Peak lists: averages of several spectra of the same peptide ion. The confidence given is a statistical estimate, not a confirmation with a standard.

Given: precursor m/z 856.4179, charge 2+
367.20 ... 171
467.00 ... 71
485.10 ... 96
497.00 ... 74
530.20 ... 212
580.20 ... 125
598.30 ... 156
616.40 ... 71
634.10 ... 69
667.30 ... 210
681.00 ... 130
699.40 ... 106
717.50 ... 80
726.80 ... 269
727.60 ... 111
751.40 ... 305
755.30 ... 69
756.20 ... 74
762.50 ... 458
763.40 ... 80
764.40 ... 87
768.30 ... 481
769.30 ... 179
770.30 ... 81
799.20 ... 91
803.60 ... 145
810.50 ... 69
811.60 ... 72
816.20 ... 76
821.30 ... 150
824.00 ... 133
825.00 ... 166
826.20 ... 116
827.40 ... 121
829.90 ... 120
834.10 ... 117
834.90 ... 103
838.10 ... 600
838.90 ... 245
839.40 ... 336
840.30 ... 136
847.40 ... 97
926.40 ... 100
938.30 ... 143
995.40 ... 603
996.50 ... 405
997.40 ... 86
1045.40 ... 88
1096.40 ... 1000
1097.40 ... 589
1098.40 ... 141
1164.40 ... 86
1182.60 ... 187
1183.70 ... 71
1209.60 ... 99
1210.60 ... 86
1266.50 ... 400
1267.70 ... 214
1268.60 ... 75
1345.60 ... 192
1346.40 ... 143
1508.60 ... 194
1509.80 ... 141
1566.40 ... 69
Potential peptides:
1) TSAGEGITGAVTHYYGK (99%)
Chemical formula: C75H114N20O26; Calculated monoisotopic mass: 1710.8213 Da; Cleavages seen: 12 of 16; Protein's organism: Escherichia coli; Order not fixed by the main ion series: T1-S2, G4-E5, A10-V11, G16-K17
Explained peaks: {"367.20": "y3", "485.10": "b6-H2O", "530.20": "y4", "598.30": "b7-H2O", "616.40": "b7", "634.10": "y12++", "667.30": "y5", "726.80": "y14++", "756.20": "b9-H2O", "762.50": "y15++", "768.30": "y6", "769.30": "y6 M+1", "827.40": "b10-H2O", "847.40": "p-H2O++", "926.40": "b11-H2O", "938.30": "y8", "995.40": "y9", "996.50": "y9 M+1", "1045.40": "b12", "1096.40": "y10", "1097.40": "y10 M+1", "1182.60": "b13", "1183.70": "b13 M+1", "1209.60": "y11", "1210.60": "y11 M+1", "1266.50": "y12", "1267.70": "y12 M+1", "1345.60": "b14", "1346.40": "b14 M+1", "1508.60": "b15"}

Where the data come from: Derived from Escherichia coli. Fragmentation used: CID. Fragment tolerance: 0.5 m/z.